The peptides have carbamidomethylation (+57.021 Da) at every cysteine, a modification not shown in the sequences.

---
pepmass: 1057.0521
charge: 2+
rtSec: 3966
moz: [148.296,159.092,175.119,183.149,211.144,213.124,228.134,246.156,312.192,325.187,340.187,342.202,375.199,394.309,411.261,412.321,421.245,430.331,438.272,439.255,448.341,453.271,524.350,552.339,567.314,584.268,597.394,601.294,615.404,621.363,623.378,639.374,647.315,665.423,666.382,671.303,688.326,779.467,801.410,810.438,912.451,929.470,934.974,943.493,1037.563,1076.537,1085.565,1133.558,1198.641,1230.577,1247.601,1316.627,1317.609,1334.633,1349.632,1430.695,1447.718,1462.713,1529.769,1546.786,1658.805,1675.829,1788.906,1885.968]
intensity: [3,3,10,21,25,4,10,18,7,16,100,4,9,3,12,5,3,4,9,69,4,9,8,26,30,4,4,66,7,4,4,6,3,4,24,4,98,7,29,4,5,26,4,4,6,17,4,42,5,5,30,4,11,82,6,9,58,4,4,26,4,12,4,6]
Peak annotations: 175.119 is y1+, 183.149 is LP-CO internal, 211.144 is LP internal, 228.134 is b2+, 246.156 is y2+, 325.187 is b3+, 340.187 is PLE internal, 342.202 is LEV internal, 375.199 is y3+, 438.272 is b4+, 439.255 is PLEV internal, 453.271 is LPLE internal, 552.339 is PLEVI internal, 567.314 is b5+, 584.268 is y5-NH3+, 601.294 is y5+, 639.374 is PLEVIS internal, 666.382 is b6+, 671.303 is y6-NH3+, 688.326 is y6+, 779.467 is b7+, 801.410 is y7+, 929.470 is y8+, 934.974 is y17-NH3++, 943.493 is y17++, 1037.563 is b10+, 1076.537 is y9+, 1133.558 is y10+, 1230.577 is y11-NH3+, 1247.601 is y11+, 1316.627 is y12-H2O+, 1317.609 is y12-NH3+, 1334.633 is y12+, 1430.695 is y13-NH3+, 1447.718 is y13+, 1529.769 is y14-NH3+, 1546.786 is y14+, 1658.805 is y15-NH3+, 1675.829 is y15+, 1788.906 is y16+, 1885.968 is y17+
Call: (carb)-ALPLEVISNGFQISPEEAR
Est. probability: 0.80

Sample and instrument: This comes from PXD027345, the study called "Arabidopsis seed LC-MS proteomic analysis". Taxonomy: Arabidopsis thaliana. Conditions of this sample: strain: Columbia-0; material: germinating seeds; genotype: wild type; extract: total protein, chloroform/methanol precipitation, tryptic digest. The digestion used trypsin. Instrument: Q Exactive HF, HCD.